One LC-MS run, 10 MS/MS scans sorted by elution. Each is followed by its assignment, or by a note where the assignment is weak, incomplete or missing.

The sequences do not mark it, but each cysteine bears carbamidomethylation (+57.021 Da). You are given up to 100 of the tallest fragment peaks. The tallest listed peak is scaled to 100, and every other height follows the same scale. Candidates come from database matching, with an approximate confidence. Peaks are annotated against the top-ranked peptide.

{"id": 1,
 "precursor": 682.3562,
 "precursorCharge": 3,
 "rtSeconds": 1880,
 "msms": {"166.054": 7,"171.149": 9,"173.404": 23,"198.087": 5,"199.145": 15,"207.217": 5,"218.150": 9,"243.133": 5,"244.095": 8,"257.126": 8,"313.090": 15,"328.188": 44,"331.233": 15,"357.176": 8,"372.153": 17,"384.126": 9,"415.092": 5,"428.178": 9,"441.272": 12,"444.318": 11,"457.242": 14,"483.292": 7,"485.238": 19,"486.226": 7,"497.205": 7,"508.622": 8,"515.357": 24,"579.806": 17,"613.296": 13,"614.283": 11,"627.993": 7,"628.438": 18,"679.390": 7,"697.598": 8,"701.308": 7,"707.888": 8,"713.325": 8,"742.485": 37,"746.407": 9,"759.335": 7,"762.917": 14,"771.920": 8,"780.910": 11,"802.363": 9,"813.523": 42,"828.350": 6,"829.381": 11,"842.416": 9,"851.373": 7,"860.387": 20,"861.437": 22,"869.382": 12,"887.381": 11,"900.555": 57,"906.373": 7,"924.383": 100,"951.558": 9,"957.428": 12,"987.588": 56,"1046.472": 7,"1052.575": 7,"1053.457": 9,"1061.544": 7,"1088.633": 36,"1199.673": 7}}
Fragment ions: 218.150 [y2 +AK]; 331.233 [y3 +I]; 444.318 [y4 +I]; 515.357 [y5 +A]; 628.438 [y6 +L]; 742.485 [y7 +N]; 813.523 [y8 +A]; 900.555 [y9 +S]; 987.588 [y10 +S]; 1088.633 [y11 +T]; 780.910 [y16^2]; 257.126 [b3 +GAQ]; 372.153 [b4 +D]; 485.238 [b5 +L]; 614.283 [b6 +Q[+0.9840]]; 829.381 [b9 +GSA]; 957.428 [b10 +Q]; 1199.673 [y12-NH3]; 707.888 [y15-NH3^2]; 771.920 [y16-H2O^2]; 457.242 [a5]; 243.133 [int. LQ[+0.9840]]; 244.095 [int. QD]; 357.176 [int. QDL]
Suggested sequence: GAQDLQ[+0.9840]GSAQTSSANLAIIAK
Reliability: weak
Close rivals: GAQDLQGSAQ[+0.9840]TSSANLAIIAK (very weak)
From protein: NMT1/THI5 like protein (FEAC_16880, A0A0D8FTJ8)

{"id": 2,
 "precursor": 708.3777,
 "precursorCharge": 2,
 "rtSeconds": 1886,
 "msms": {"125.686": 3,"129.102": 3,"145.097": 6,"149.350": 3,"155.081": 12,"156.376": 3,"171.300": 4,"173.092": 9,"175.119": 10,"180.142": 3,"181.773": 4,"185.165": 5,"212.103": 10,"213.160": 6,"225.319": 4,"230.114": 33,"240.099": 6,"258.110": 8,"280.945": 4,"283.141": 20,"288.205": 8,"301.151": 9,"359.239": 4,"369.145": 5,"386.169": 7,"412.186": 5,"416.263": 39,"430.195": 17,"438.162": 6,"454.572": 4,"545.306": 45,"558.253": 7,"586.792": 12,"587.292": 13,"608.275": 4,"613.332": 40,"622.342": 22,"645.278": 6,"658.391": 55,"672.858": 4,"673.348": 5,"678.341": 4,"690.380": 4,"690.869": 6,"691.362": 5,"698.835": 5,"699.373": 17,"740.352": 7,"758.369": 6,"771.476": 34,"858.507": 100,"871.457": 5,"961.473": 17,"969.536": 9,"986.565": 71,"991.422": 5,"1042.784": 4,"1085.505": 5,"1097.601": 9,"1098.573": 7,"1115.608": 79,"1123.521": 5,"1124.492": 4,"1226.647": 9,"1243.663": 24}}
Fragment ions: 175.119 [y1 +R]; 288.205 [y2 +I]; 359.239 [y3 +A]; 416.263 [y4 +G]; 545.306 [y5 +E]; 658.391 [y6 +L]; 771.476 [y7 +L]; 858.507 [y8 +S]; 986.565 [y9 +Q]; 1115.608 [y10 +Q[+0.9840]]; 1243.663 [y11 +Q]; 622.342 [y11^2]; 672.858 [y12^2 +T]; 173.092 [b2 +AT]; 301.151 [b3 +Q]; 430.195 [b4 +Q[+0.9840]]; 558.253 [b5 +Q]; 645.278 [b6 +S]; 758.369 [b7 +L]; 871.457 [b8 +L]; 969.536 [y9-NH3]; 1097.601 [y10-H2O]; 1098.573 [y10-NH3]; 1226.647 [y11-NH3]; 613.332 [y11-H2O^2]; 155.081 [b2-H2O]; 283.141 [b3-H2O]; 412.186 [b4-H2O]; 740.352 [b7-H2O]; 145.097 [a2]; 699.373 [p-H2O^2]; 212.103 [int. TQ-H2O]; 230.114 [int. TQ]; 258.110 [int. QQ[+0.9840]]; 386.169 [int. QQ[+0.9840]Q]
Suggested sequence: ATQQ[+0.9840]QSLLEGAIR
Reliability: very strong
Modifications: deamidation on Q4 | Explained intensity: 83% | From protein: Large ribosomal subunit protein uL5 (rplE, A0A0D8FXN9)

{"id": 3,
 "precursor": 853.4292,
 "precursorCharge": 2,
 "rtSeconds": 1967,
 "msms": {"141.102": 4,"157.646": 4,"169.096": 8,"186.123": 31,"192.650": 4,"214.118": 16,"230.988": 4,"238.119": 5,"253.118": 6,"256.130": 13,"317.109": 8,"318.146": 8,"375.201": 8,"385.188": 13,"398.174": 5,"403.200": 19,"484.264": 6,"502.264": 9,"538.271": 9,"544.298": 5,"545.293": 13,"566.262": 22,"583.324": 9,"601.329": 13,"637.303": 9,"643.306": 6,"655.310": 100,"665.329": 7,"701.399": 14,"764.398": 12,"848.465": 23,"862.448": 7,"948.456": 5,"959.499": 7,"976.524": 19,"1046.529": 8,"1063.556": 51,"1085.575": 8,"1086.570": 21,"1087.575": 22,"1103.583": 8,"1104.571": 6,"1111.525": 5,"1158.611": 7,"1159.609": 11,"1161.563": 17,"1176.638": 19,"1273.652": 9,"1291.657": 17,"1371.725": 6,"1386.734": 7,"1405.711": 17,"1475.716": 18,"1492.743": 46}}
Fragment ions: 545.293 [y5]; 701.399 [y6 +R]; 848.465 [y7 +F]; 976.524 [y8 +Q]; 1063.556 [y9 +S]; 1176.638 [y10 +L]; 1291.657 [y11 +D]; 1405.711 [y12 +N]; 1492.743 [y13 +S]; 214.118 [b2 +NV]; 643.306 [b6]; 1161.563 [b10]; 959.499 [y8-NH3]; 1046.529 [y9-NH3]; 1159.609 [y10-NH3]; 1273.652 [y11-H2O]; 1475.716 [y13-NH3]; 186.123 [a2]; 317.109 [int. SND]
Suggested sequence: NVSNDLSQFRPLTTN
Reliability: very strong
Modifications: none | Explained intensity: 46% | From protein: Glycosyltransferase RgtA/B/C/D-like domain-containing protein (FEAC_29130, A0A0D8FQC8) | Termini: one end was not made by the enzyme

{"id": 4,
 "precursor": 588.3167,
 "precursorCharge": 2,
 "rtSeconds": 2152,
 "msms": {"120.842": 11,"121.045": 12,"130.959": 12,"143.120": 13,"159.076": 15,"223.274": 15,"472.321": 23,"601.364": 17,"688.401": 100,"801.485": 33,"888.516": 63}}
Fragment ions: 472.321 [y4]; 601.364 [y5 +Q[+0.9840]]; 688.401 [y6 +S]; 801.485 [y7 +L]; 888.516 [y8 +S]; 159.076 [a2]
Suggested sequence: N[+0.9840]ATSLSQ[+0.9840]LALR
Reliability: strong
Modifications: deamidation on N1 and deamidation on Q7 | Explained intensity: 80% | From protein: Leucine-specific-binding protein (livK, A0A0D8FQH3)

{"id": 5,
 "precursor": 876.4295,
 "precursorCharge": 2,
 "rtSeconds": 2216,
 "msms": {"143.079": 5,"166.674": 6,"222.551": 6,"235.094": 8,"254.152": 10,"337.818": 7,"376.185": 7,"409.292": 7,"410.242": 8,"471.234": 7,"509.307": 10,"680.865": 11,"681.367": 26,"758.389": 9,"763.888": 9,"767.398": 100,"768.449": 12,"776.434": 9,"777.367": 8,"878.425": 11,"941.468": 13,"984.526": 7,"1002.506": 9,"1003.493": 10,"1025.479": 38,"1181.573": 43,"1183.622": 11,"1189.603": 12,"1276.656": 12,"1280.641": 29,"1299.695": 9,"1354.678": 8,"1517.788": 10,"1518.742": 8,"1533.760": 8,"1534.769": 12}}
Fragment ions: 235.094 [y2 +SE]; 777.367 [y7]; 878.425 [y8 +T]; 1025.479 [y9 +F]; 1181.573 [y11 +GV]; 1280.641 [y12 +V]; 767.398 [y15^2 +PGV]; 1517.788 [b15]; 758.389 [y15-H2O^2]; 254.152 [int. PGV]; 410.242 [int. PGVVG]; 509.307 [int. PGVVGV]
Suggested sequence: SMPGVVGVFTGKDLESE
Reliability: strong
Modifications: none | Explained intensity: 55% | From protein: Carbon monoxide dehydrogenase large chain (cutL1, A0A0D8FW69) | Termini: one end was not made by the enzyme

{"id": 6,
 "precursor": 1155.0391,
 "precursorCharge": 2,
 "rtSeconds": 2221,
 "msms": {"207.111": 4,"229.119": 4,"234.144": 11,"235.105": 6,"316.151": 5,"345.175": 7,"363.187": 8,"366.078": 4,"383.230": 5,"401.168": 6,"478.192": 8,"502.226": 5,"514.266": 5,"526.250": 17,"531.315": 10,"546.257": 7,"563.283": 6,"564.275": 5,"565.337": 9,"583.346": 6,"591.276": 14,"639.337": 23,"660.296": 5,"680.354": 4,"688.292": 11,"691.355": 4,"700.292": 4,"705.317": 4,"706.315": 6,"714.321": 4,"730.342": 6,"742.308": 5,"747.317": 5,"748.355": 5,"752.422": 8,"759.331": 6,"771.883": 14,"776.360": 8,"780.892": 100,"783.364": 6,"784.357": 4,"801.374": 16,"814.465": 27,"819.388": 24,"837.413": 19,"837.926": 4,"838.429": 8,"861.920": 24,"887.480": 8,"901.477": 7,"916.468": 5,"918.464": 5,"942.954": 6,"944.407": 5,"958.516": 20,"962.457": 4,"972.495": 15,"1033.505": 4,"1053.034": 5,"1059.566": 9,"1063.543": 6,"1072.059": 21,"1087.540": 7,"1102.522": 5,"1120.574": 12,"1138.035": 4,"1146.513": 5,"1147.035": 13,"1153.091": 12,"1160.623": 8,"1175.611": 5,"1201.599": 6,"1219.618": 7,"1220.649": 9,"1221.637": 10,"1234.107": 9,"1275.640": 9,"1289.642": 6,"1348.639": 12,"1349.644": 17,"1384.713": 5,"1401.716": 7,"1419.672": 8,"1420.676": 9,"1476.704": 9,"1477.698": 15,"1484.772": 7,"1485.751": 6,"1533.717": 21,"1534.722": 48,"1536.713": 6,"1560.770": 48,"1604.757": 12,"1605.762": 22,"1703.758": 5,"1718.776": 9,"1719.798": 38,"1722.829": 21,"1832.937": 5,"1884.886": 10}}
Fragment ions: 234.144 [y2 +SK]; 363.187 [y3 +Q[+0.9840]]; 526.250 [y4 +Y]; 639.337 [y5 +L]; 752.422 [y6 +I]; 972.495 [y8 +GY]; 1087.540 [y9 +D]; 1348.639 [y11 +NF]; 1419.672 [y12 +A]; 1476.704 [y13 +G]; 1533.717 [y14 +G]; 1604.757 [y15 +A]; 1718.776 [y16 +N]; 235.105 [b2 +AY]; 478.192 [b4 +EN]; 591.276 [b5 +L]; 705.317 [b6 +N]; 776.360 [b7 +A]; 345.175 [y3-H2O]; 730.342 [y13-NH3^2]; 688.292 [b6-NH3]; 759.331 [b7-NH3]; 944.407 [b10-NH3]; 207.111 [a2]; 563.283 [a5]; 1146.513 [p-NH3^2]; 1349.644 [y11 isotope]; 1420.676 [y12 isotope]; 1477.698 [y13 isotope]; 1605.762 [y15 isotope]
Suggested sequence: AYENLNAGGANFDGYILYQ[+0.9840]SK
Reliability: very strong
Modifications: deamidation on Q19 | Explained intensity: 29% | From protein: Uncharacterized protein (FEAC_23670, A0A0D8FRH9)

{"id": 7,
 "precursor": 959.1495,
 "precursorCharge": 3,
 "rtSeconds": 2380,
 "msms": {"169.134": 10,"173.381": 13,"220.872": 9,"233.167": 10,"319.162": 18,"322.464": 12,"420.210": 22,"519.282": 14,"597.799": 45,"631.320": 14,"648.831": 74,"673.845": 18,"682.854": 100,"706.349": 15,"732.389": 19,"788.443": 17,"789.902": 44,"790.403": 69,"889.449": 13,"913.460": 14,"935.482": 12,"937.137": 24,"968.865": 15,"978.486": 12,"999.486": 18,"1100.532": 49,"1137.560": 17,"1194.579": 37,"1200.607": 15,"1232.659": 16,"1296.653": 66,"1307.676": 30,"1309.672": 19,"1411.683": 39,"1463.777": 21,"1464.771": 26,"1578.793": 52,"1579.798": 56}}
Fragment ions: 319.162 [y3 +N[+0.9840]GK]; 420.210 [y4 +T]; 519.282 [y5 +V]; 999.486 [y9]; 1100.532 [y10 +T]; 1296.653 [y12 +PV]; 648.831 [y12^2]; 1411.683 [y13 +D]; 706.349 [y13^2]; 788.443 [b7]; 597.799 [b11^2]; 1307.676 [b12 +L]; 682.854 [b13^2 +G]; 1463.777 [b14 +V]; 732.389 [b14^2]; 1578.793 [b15 +D]; 789.902 [b15^2]; 935.482 [y9-CH4SO]; 1232.659 [y12-CH4SO]; 673.845 [b13-H2O^2]; 790.403 [b15^2 isotope]; 1464.771 [b14 isotope]; 1579.798 [b15 isotope]
Suggested sequence: VTHTLHVDSFGLGVDPVTGM[+15.9949]LYVTN[+0.9840]GK at M+1
Reliability: moderate

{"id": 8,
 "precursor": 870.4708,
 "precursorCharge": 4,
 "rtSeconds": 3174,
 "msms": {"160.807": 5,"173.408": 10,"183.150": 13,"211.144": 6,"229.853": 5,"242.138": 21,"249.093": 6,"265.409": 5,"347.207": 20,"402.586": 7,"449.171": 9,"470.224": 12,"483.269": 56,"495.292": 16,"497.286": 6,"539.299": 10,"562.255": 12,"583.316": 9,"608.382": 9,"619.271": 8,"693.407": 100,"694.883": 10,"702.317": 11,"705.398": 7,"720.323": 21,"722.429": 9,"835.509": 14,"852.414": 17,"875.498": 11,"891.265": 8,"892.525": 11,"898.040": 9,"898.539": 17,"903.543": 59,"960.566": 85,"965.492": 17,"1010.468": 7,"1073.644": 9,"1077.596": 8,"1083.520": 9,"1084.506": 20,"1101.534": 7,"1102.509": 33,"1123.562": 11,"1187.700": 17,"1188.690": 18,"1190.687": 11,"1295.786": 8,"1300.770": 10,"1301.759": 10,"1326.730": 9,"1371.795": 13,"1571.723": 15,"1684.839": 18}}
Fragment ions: 483.269 [y5]; 242.138 [y5^2]; 693.407 [y7 +PL]; 347.207 [y7^2]; 903.543 [y9 +PL]; 960.566 [y10 +G]; 1073.644 [y11 +L]; 1187.700 [y12 +N]; 1300.770 [y13 +I]; 1371.795 [y14 +A]; 898.040 [y18^2]; 449.171 [b4]; 562.255 [b5 +I]; 619.271 [b6 +G]; 720.323 [b7 +T]; 1102.509 [b11]; 1571.723 [b16]; 1684.839 [b17 +I]; 702.317 [b7-H2O]; 1084.506 [b11-H2O]; 183.150 [int. PL-CO]; 211.144 [int. PL]; 470.224 [int. PLGSD]; 495.292 [int. PVNLA]; 608.382 [int. PVNLAI]; 898.539 [y18^2 isotope]
Suggested sequence: GDFQ[+0.9840]IGTPEGVPLGSDIPVNLAINLGPLPLPPGGR
Reliability: strong
Modifications: deamidation on Q4 | Explained intensity: 70% | From protein: Uncharacterized protein (FEAC_01460, A0A0D8FYK0)

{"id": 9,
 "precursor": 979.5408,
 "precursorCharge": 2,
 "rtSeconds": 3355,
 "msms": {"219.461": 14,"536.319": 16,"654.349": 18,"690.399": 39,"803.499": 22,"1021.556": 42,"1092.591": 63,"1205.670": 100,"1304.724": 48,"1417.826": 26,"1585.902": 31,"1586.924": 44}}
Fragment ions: 690.399 [y6]; 1021.556 [y8 +W[+31.9898]L]; 1092.591 [y9 +A]; 1205.670 [y10 +L]; 1304.724 [y11 +V]; 1417.826 [y12 +L]; 1585.902 [y14 +PA]; 654.349 [b7]
Suggested sequence: DGLSPALVLAW[+31.9898]LPYVVGR
Reliability: weak

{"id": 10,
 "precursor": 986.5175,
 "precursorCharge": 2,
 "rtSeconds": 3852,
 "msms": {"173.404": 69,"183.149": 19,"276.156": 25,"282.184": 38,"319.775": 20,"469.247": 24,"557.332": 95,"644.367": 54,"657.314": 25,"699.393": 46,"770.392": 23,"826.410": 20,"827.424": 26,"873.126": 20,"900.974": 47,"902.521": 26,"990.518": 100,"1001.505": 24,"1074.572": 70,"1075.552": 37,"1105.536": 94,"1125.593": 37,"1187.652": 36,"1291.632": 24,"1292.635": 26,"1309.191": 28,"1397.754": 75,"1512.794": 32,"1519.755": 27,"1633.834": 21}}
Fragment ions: 276.156 [y3 +SGL]; 557.332 [y6 +PLA]; 644.367 [y7 +S]; 657.314 [b6]; 770.392 [b7 +I]; 827.424 [b8 +G]; 282.184 [int. PLA]
Suggested sequence: LLDEEGIGLTTWSPLASGL
Reliability: strong
Modifications: none | Explained intensity: 24% | From protein: L-glyceraldehyde 3-phosphate reductase (gpr1, A0A0D8FWV0) | Termini: one end was not made by the enzyme

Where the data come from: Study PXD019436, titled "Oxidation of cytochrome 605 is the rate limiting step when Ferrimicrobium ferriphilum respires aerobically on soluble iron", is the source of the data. The sample analysed here came from Ferrimicrobium acidiphilum DSM 19497. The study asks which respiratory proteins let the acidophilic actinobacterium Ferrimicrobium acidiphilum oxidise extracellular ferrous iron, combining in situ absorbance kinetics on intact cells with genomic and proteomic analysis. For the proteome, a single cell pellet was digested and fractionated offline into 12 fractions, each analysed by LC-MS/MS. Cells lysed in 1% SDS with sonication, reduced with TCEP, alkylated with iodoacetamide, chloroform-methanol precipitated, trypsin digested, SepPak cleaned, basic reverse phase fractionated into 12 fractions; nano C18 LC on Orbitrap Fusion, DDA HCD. Recorded for this sample: strain: DSM 19497; material: cells. Proteolysis: trypsin. MS2 spectra: HCD, acquired on Orbitrap Fusion.